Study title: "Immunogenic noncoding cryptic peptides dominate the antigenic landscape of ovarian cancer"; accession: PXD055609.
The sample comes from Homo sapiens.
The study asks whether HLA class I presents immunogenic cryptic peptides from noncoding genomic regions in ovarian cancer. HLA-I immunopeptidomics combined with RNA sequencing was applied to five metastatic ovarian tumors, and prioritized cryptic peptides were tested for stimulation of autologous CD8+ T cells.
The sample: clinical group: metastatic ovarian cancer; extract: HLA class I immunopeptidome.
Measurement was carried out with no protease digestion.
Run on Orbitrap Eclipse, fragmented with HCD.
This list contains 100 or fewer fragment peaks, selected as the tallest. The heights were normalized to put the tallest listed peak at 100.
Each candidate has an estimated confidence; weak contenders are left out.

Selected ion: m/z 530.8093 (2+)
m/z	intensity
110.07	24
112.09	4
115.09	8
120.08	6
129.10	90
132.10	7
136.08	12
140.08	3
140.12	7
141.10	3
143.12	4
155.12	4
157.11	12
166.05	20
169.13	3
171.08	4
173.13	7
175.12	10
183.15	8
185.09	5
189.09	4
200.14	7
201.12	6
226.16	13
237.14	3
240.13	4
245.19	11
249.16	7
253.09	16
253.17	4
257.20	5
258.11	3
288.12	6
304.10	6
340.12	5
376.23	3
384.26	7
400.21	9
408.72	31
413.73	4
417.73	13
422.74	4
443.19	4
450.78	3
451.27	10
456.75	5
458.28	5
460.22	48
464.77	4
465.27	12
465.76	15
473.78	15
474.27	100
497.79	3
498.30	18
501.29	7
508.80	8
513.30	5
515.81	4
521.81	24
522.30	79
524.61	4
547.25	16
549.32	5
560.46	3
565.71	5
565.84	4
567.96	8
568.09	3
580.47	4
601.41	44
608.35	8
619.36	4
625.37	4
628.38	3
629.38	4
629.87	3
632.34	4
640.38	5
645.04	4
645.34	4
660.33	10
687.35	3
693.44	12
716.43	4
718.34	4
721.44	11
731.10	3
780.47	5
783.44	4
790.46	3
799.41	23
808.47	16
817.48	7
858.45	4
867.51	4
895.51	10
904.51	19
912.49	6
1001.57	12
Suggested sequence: RSTDSIRLL
Posterior probability: 99%
Also possible: n/a
Monoisotopic mass: 1059.6037 Da | Mass error: +0.4 ppm | Bond coverage: 8 of 8 | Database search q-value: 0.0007 | Protein: Cullin-associated NEDD8-dissociated protein 1 (CAND1, Q86VP6) | Precursor neutral mass: 1059.604 Da | Residues the ladder does not order: none
Identified fragments: Imm-R-NH3 at 112.09, y_1 at 132.10, y_2 at 245.19, y_3-NH3 at 384.26, b_7-NH3 2+ at 400.21, b_7 2+ at 408.72, b_4-NH3 at 443.19, b_8-NH3 2+ at 456.75, b_4 at 460.22, b_8 2+ at 465.27, parent-H2O 2+ at 521.81, parent-NH3 2+ at 522.30, b_5 at 547.25, y_5 at 601.41, a_6 at 632.34, b_6 at 660.33, y_6 at 716.43, b_7-NH3 at 799.41, y_7 at 817.48, y_8 at 904.51, b_8-NH3 at 912.49